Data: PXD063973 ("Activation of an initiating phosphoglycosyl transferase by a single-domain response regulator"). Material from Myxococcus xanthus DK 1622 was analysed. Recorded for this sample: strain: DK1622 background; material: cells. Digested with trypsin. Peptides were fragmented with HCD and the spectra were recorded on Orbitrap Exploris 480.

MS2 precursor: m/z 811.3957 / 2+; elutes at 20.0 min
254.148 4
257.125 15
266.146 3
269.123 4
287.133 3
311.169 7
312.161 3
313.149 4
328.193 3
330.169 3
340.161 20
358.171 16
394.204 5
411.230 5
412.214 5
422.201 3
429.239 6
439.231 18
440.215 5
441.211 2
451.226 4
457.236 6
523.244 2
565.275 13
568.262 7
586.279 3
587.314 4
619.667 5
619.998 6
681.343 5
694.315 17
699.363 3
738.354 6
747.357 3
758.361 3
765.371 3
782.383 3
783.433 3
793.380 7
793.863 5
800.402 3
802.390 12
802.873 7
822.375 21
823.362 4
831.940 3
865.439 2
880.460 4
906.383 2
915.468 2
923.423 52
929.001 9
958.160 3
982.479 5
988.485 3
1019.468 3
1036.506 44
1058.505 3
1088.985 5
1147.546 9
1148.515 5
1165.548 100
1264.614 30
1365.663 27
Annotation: [(451.23, "y3+"), (565.28, "y4+"), (694.32, "y5+"), (822.38, "y6+"), (923.42, "y7+"), (1036.51, "y8+"), (1165.55, "y9+"), (1264.61, "y10+"), (1365.66, "y11+"), (747.36, "y12++"), (257.13, "b3+"), (358.17, "b4+"), (457.24, "b5+"), (586.28, "b6+"), (699.36, "b7+"), (800.40, "b8+"), (287.13, "y2-NH3+"), (906.38, "y7-NH3+"), (1019.47, "y8-NH3+"), (1147.55, "y9-H2O+"), (1148.52, "y9-NH3+"), (738.35, "y12-H2O++"), (340.16, "b4-H2O+"), (439.23, "b5-H2O+"), (440.22, "b5-NH3+"), (568.26, "b6-H2O+"), (681.34, "b7-H2O+"), (802.39, "p-H2O++"), (802.87, "p-NH3++")]
Ranking: {"AGQTVELTQENFER": "99%"}
PTMs: none; Calculated mass: 1620.7744 Da; Share of listed intensity explained: 77%; Backbone bonds with an ion: 10 of 13; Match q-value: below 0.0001; From protein: Thioredoxin (MXAN_2256, Q1DA46); Observed mass: 1620.777 Da; Order not fixed by the main ion series: A1-G2, F12-R14